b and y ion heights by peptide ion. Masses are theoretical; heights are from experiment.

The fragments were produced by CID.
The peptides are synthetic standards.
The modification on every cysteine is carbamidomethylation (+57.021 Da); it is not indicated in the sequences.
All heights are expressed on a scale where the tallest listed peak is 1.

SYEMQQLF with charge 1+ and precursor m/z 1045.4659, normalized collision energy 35
  380.145	0.03 b3
  407.229	0.02 y3
  511.186	0.04 b4
  535.287	0.03 y4
  639.244	0.08 b5
  666.328	0.04 y5
  767.303	0.23 b6
  795.371	0.03 y6
  880.387	1.00 b7

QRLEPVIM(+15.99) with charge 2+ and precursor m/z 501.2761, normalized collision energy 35
  166.053	0.40 y1
  279.137	0.70 y2
  285.167	0.02 b2
  362.211	0.01 b6(2+)
  378.206	0.03 y3
  398.251	0.03 b3
  418.753	0.14 b7(2+)
  475.258	0.76 y4
  527.294	0.74 b4
  604.301	0.02 y5
  624.346	0.02 b5
  717.385	0.04 y6
  723.415	0.85 b6
  836.499	1.00 b7

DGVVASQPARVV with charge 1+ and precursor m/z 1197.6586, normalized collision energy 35
  541.346	0.03 y5
  756.436	0.02 y7
  827.473	0.02 y8
  981.511	0.10 b10
  1080.580	0.05 b11
  1082.632	1.00 y11

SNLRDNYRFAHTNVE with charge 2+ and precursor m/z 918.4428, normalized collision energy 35
  315.166	0.04 b3
  409.196	0.01 y7(2+)
  432.204	0.02 b7(2+)
  462.219	0.04 y4
  471.267	0.15 b4
  487.246	0.01 y8(2+)
  510.254	0.04 b8(2+)
  568.778	0.02 y9(2+)
  583.789	0.04 b9(2+)
  586.294	0.79 b5
  599.278	0.12 y5
  619.307	0.04 b10(2+)
  625.799	0.05 y10(2+)
  670.315	0.13 y6
  683.313	0.05 y11(2+)
  687.837	0.23 b11(2+)
  700.337	0.18 b6
  738.361	0.05 b12(2+)
  761.363	0.12 y12(2+)
  795.382	0.65 b13(2+)
  817.384	0.21 y7
  844.916	0.62 b14(2+)
  863.401	0.13 b7
  874.927	0.10 y14(2+)
  973.485	0.10 y8
  1019.502	0.16 b8
  1136.548	0.19 y9
  1166.570	0.03 b9
  1237.607	0.06 b10
  1250.591	1.00 y10
  1365.618	0.23 y11
  1374.666	0.02 b11

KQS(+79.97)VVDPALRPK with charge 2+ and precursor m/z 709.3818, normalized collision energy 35
  244.166	0.03 y2
  257.161	0.04 b2
  369.165	0.01 b6(2+)
  398.737	0.02 y7(2+)
  400.267	0.02 y3
  453.210	0.01 b8(2+)
  513.351	0.04 y4
  523.228	0.03 b4
  581.305	0.03 y10(2+)
  584.388	0.02 y5
  587.803	0.12 b10(2+)
  622.296	0.06 b5
  636.329	0.01 b11(2+)
  645.334	0.12 y11(2+)
  681.441	1.00 y6
  737.323	0.39 b6
  796.468	0.06 y7
  834.376	0.01 b7
  895.536	0.08 y8
  905.413	0.05 b8
  994.604	0.04 y9
  1018.497	0.03 b9
  1161.603	0.04 y10
  1174.598	0.02 b10
  1271.651	0.01 b11